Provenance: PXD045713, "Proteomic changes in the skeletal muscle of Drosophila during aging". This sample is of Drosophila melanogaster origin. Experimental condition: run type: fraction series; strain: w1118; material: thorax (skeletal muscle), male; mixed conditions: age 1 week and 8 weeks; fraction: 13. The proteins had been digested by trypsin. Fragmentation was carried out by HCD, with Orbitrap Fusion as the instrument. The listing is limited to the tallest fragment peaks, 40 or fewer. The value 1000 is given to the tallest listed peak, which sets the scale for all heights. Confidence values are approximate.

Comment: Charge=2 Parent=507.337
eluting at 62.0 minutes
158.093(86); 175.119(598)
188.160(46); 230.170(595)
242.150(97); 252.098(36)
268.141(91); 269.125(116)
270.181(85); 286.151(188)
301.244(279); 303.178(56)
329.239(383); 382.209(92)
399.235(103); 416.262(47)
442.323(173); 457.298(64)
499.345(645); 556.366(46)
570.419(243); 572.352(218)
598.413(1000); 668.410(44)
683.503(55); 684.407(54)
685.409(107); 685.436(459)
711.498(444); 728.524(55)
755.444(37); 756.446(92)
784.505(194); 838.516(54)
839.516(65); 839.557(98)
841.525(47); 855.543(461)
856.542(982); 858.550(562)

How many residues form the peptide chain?
Its length is 7 residues.

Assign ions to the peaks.
175.119	y1
303.178	y2
416.262	y3
572.352	y5
685.436	y6
329.239	b1
442.323	b2
499.345	b3
598.413	b4
711.498	b5
839.557	b6
158.093	y1-NH3
286.151	y2-NH3
399.235	y3-NH3
668.410	y6-NH3
301.244	a1
570.419	a4
683.503	a5
242.150	internal LQ
270.181	internal LGV
230.170	whole tag

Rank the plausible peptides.
[+229.1629]-VLGVLQR
Confidence: 0.99

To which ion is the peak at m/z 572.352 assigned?
The signal at m/z 572.352 is annotated y5: the last 5 residues (GVLQR), charge 1+.

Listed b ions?
b1, b2, b3, b4, b5 and b6.

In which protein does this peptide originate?
Trifunctional purine biosynthetic protein adenosine-3 (Gart, P00967), residues 766 to 772 (shared; other genes: 1).